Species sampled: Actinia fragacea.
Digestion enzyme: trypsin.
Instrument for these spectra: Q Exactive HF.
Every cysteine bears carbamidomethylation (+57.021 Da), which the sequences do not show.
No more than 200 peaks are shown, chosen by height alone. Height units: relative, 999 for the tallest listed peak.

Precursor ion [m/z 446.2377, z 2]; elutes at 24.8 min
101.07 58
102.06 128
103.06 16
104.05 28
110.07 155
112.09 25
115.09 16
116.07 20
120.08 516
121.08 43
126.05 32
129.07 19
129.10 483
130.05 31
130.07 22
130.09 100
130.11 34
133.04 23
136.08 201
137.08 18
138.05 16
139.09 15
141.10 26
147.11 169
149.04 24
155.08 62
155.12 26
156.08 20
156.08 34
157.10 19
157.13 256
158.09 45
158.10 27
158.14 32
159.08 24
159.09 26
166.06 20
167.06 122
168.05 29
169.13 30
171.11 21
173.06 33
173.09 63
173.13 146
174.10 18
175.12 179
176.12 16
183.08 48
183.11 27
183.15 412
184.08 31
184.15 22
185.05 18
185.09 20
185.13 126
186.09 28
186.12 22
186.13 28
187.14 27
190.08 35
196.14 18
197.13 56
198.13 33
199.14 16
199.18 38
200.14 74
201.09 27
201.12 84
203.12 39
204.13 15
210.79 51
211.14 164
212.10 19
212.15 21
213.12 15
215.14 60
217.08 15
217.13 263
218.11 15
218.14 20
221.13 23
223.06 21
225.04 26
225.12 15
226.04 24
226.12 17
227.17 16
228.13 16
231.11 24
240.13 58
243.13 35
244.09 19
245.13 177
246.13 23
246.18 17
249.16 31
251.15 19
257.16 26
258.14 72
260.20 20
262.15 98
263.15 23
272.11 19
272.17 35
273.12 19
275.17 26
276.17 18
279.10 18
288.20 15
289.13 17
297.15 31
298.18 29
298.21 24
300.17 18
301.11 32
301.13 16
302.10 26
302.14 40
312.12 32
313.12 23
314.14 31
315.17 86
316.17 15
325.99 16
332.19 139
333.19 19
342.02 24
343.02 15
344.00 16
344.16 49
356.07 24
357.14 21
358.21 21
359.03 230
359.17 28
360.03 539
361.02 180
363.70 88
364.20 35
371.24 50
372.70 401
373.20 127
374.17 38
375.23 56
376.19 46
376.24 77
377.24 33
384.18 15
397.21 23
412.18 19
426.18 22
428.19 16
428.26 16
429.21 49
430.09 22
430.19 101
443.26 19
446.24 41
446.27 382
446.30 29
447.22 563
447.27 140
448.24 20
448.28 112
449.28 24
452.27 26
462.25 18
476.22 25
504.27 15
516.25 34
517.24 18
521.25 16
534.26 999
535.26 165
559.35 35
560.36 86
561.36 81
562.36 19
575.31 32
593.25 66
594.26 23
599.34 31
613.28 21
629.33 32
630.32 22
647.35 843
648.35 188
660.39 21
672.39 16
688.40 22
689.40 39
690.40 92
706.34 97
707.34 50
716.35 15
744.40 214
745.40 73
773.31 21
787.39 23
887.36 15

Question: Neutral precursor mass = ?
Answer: 890.461 Da, calculated as (m/z − 1.00728) × 2.

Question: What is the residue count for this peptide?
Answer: 8 residues long.

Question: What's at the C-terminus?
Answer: Arginine [R].

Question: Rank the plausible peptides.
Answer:
1. FPLSANSR, very high

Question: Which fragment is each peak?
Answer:
- 112.09: immonium R-17
- 120.08: immonium F
- 121.08: immonium F 13C
- 158.09: y1-17
- 175.12: y1
- 176.12: y1 13C
- 217.13: a2
- 218.14: a2 13C
- 245.13: b2
- 246.13: b2 13C
- 262.15: y2
- 263.15: y2 13C
- 298.18: internal-PLS
- 358.21: b3
- 359.17: y3-17
- 363.70: y7-18^2+
- 364.20: y7-18^2+ 13C
- 372.70: y7^2+
- 373.20: y7^2+ 13C
- 376.19: y3
- 446.24: prec^2+
- 516.25: y5-18
- 517.24: y5-17
- 534.26: y5
- 535.26: y5 13C
- 629.33: y6-18
- 630.32: b6
- 647.35: y6
- 648.35: y6 13C
- 744.40: y7
- 745.40: y7 13C
Looks chimeric with: EAELALSR, charge 2, m/z 444.74; its peaks: b2 201.09, y3 375.23, y4 446.27, y5 559.35, y6 688.40